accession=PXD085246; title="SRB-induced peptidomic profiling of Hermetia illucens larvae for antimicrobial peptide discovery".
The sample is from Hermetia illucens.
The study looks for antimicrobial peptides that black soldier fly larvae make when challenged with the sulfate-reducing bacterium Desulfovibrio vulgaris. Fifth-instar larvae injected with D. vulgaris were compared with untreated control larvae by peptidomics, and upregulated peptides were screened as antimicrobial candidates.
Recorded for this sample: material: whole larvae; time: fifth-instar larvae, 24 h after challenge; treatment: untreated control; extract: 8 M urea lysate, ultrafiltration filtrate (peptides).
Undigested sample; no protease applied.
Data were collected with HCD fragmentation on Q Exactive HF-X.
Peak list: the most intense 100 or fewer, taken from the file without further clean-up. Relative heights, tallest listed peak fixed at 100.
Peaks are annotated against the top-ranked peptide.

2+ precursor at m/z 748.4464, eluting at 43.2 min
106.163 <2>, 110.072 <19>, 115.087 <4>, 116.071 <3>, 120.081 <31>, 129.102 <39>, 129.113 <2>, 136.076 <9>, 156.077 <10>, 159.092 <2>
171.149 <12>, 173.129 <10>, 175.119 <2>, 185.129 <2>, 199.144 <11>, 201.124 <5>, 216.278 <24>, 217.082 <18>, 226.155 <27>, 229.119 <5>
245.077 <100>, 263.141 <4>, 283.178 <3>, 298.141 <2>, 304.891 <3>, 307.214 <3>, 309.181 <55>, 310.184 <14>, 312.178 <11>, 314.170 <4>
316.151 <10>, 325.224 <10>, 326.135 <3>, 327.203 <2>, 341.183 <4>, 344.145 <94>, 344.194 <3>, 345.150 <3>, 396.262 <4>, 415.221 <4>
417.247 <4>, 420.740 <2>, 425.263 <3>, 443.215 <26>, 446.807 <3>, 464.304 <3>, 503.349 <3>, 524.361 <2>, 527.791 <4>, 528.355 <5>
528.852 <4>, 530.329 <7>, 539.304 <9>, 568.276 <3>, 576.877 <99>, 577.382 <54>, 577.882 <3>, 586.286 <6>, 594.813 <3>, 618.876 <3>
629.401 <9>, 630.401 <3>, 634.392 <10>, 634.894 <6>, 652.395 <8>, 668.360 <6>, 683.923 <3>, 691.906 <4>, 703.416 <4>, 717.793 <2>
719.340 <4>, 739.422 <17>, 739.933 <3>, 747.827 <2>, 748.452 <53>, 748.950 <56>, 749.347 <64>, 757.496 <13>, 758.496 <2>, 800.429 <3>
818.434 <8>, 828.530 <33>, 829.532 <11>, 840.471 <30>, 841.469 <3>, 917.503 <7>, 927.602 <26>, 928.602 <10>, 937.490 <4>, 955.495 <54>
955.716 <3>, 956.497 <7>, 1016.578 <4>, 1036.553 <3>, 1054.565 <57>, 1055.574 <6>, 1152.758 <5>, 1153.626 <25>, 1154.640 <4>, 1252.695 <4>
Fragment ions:
576.877 y10 2+
344.145 b3
748.950 precursor 2+ isotope
577.382 y10 2+ isotope
748.452 precursor 2+
828.530 y7
927.602 y8
757.496 y6
829.532 y7 isotope
634.392 y11 2+
325.224 int PKV
316.151 a3
928.602 y8 isotope
629.401 y5
530.329 y4
668.360 b6
634.894 y11 2+ isotope
528.355 y9 2+
229.119 b2
201.124 a2
1152.758 y10
396.262 int PKVA
341.183 int DPK
691.906 y12 2+
417.247 y3
528.852 y9 2+ isotope
464.304 y8 2+
345.150 b3 isotope
577.882 y10 2+ 2nd isotope
630.401 y5 isotope
326.135 b3-H2O
129.113 imm R
758.496 y6 isotope
Assignment: LDDPKVAKVLRLE (prob. 99%)
Modified residues: none
Molecular formula: C67H118N18O20
Intensity explained: 40%
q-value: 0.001
From protein: Uncharacterized protein (HERILL_LOCUS6160, A0A7R8UMF6)
Position in protein: 19-31
Organism: Hermetia illucens
Stretches of unproven order: R11-E13